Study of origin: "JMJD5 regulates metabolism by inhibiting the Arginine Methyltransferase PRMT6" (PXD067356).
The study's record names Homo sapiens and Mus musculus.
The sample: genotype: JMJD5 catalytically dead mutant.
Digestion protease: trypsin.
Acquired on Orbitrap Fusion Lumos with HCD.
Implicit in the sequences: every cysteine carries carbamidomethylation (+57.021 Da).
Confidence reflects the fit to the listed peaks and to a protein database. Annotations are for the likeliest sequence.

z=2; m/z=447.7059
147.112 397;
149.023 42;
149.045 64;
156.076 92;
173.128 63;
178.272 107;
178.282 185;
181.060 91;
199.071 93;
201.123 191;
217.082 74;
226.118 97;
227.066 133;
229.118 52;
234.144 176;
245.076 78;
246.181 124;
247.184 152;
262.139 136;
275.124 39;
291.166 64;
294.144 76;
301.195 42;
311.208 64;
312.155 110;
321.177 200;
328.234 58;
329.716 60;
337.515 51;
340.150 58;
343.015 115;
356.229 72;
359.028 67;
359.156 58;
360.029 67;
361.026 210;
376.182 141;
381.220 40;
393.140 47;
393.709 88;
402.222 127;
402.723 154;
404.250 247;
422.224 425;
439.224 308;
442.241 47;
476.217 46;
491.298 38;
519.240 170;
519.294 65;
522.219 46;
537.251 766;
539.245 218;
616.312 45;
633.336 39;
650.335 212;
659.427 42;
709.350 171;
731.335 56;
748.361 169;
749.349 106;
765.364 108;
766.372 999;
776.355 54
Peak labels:
- y1 +K, 147.112
- y2 +S, 234.144
- y3 +S, 321.177
- y4 +T, 422.224
- y5 +D, 537.251
- y6 +I, 650.335
- y7 +D, 765.364
- b2 +ED, 245.076
- y5-H2O, 519.240
- b2-H2O, 227.066
- b3-H2O, 340.150
- a2, 217.082
Top candidate: EDIDTSSK 99%
Mods: none | Formula: C35H59N9O18 | Precursor error: -0.6 ppm | Bond coverage: 7 of 7 | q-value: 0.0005 | Source protein: RNA-binding protein 6 (RBM6, P78332) | Protein's organism: Homo sapiens | Precursor neutral mass: 893.397 Da | Order taken from the database: none